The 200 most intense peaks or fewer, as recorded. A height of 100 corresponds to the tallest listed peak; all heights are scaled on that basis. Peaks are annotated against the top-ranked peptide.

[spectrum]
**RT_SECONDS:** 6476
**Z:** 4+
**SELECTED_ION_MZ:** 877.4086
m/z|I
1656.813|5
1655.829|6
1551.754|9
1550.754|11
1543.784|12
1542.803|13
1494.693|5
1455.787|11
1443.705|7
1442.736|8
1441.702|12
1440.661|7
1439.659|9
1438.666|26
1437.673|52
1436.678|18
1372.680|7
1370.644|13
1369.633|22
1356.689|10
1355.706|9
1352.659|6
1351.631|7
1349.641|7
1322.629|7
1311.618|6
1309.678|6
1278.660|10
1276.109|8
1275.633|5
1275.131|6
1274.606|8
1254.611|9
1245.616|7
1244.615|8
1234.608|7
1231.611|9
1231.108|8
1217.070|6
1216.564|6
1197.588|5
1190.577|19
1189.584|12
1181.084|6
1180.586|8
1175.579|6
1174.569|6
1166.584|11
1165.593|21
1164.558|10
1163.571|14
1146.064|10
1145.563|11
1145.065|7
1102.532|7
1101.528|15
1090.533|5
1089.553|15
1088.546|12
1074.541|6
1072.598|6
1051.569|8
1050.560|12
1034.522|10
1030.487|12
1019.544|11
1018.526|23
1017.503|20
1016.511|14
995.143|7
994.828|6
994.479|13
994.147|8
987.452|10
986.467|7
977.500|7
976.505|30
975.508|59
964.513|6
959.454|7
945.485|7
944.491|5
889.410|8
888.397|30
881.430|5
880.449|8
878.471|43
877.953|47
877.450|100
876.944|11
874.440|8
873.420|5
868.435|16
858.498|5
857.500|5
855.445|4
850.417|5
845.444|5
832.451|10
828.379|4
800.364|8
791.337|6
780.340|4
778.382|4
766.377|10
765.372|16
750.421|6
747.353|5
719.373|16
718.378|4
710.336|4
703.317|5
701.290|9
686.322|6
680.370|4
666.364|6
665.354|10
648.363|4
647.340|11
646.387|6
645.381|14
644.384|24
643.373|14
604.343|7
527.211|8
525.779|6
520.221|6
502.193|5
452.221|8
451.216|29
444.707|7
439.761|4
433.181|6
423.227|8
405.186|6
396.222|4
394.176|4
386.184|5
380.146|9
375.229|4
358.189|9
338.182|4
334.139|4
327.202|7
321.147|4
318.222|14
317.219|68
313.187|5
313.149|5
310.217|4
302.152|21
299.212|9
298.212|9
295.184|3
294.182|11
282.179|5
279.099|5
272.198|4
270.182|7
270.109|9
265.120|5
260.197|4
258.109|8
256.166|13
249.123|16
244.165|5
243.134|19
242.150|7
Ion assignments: 249.12 (b2), 338.18 (y2), 394.18 (b3-H2O), 439.76 (y7++), 525.78 (y9++), 527.21 (b4), 750.42 (y6), 964.51 (y16++), 975.51 (y8-H2O), 976.51 (y8-H2O iso1), 977.50 (y8-H2O iso2), 994.15 (y26+++), 994.48 (y26+++ iso1), 1050.56 (y9), 1051.57 (y9 iso1), 1101.53 (y18++), 1145.07 (y19++), 1145.56 (y19++ iso1), 1146.06 (y19++ iso2), 1165.59 (y10), 1180.59 (y20++), 1181.08 (y20++ iso1), 1231.11 (y21++), 1231.61 (y21++ iso1), 1274.61 (y22++), 1278.66 (y11), 1542.80 (y13)
Shortlist:
  FTYDPGFMSTASC(cam)NSK(cam)ITYIDGDKGELLYR (unlikely)
Neutral mass: 3505.605 Da

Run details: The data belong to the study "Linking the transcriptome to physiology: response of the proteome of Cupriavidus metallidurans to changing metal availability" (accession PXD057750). Taxon: Cupriavidus metallidurans CH34. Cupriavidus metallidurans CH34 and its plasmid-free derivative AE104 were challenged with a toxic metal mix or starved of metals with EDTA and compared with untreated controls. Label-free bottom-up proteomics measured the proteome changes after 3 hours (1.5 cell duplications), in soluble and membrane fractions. Conditions of this sample: medium: Tris-buffered mineral salt medium with sodium gluconate. The protease used was trypsin. The peptide ions were fragmented by HCD; the mass spectrometer was Orbitrap Exploris 480.